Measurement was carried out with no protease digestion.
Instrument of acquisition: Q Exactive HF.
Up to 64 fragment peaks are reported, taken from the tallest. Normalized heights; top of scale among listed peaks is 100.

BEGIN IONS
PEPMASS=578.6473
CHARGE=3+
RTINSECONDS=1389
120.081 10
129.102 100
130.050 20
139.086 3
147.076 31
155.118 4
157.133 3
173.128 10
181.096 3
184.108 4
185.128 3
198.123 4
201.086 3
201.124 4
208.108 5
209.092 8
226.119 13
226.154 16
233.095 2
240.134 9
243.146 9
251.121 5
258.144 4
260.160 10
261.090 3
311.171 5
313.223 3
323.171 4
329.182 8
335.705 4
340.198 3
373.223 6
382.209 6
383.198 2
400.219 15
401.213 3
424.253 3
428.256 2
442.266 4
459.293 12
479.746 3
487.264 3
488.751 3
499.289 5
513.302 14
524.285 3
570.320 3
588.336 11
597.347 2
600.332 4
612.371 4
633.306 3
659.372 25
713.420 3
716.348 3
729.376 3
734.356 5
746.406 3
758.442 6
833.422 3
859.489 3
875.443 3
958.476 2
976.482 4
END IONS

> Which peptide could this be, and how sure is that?
1. KNPKFMETVAEKALQ | 99%

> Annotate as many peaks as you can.
147.08 = y1, 659.37 = y6, 130.05 = y1-NH3, 400.22 = internal AEKA, 226.12 = b2-NH3, 459.29 = y4, 588.34 = y5, 120.08 = imm(F), 260.16 = y2, 243.15 = b2, 329.18 = internal AEK, 758.44 = y7, 373.22 = internal PKF, 311.17 = internal AEK-H2O, 734.36 = internal PKFMET, 323.17 = b3-NH3, 442.27 = y4-NH3, 859.49 = y8, 313.22 = internal KAL, 633.31 = internal PKFME, 729.38 = b6-NH3, 746.41 = b6, 340.20 = b3, 479.75 = b8-H2O²⁺, 875.44 = b7, 487.26 = internal NPKF, 488.75 = b8²⁺, 570.32 = y5-H2O, 958.48 = b8-H2O, 597.35 = b5-H2O

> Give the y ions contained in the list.
y1, y2, y4, y5, y6, y7 and y8.

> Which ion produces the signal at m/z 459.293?
Assignment for m/z 459.293: y4, i.e. the last 4 residues (KALQ), charge 1+.